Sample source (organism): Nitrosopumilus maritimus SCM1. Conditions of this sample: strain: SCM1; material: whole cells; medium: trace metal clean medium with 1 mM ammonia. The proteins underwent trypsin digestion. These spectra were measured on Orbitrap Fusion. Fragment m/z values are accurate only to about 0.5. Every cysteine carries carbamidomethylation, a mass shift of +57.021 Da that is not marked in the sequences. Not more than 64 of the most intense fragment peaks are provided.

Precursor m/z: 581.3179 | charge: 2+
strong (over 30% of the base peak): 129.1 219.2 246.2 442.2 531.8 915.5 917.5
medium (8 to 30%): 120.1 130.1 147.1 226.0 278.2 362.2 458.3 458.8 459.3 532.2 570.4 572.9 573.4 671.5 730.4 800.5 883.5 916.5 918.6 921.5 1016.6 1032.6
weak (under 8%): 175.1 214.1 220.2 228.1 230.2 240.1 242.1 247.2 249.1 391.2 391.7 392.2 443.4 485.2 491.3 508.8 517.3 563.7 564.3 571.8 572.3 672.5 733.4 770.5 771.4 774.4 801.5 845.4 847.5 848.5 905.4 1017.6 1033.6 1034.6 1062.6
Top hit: VFDETKPVAR
Confidence: very strong
Theoretical neutral mass: 1160.6190 Da; Intensity explained: 42%; Residues the ladder does not order: P7-V8
Annotation:
120.1: imm(F)
175.1: y1
219.2: a2
228.1: y2-H2O
230.2: b2-NH3
246.2: y2
247.2: b2
362.2: b3
442.2: y4
443.4: y4 iso1
458.3: y8++
491.3: b4
531.8: y9++
564.3: a5
570.4: y5
572.3: precursor-H2O++
671.5: y6
672.5: y6 iso1
800.5: y7
801.5: y7 iso1
915.5: y8
916.5: b8
1062.6: y9